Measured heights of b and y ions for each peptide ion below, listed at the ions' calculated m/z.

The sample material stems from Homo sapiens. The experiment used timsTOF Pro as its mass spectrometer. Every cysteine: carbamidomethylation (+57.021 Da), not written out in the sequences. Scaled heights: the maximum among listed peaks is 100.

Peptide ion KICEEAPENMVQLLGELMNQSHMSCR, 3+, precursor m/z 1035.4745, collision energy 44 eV
414.700	90 = b7 2+
422.182	45 = y3
510.211	100 = y8 2+
536.242	63 = b9 2+
553.222	12 = y4
632.273	56 = y10 2+
651.297	61 = b11 2+
660.302	36 = b5
715.326	42 = b12 2+
725.305	87 = y12 2+
731.339	44 = b6
777.313	50 = y6
902.419	41 = y15 2+
921.442	93 = b16 2+
951.953	58 = y16 2+
957.435	41 = b8
1017.473	55 = y17 2+
1071.478	39 = b9
1074.495	28 = y18 2+
1150.455	44 = y9
1223.061	44 = y21 2+
1263.539	19 = y10
1287.582	37 = y22 2+
1449.603	52 = y12
1675.771	18 = y14

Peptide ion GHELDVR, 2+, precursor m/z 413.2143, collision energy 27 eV
274.187	59 = y2
324.130	25 = b3
437.214	25 = b4
502.298	31 = y4
552.241	26 = b5
631.341	100 = y5
768.400	38 = y6

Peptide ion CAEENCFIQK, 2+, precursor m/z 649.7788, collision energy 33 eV
361.118	85 = b3
388.255	58 = y3
490.160	67 = b4
695.354	27 = y5
764.234	74 = b6
809.397	20 = y6
911.302	60 = b7
938.440	61 = y7
1024.386	100 = b8
1067.483	54 = y8
1138.520	80 = y9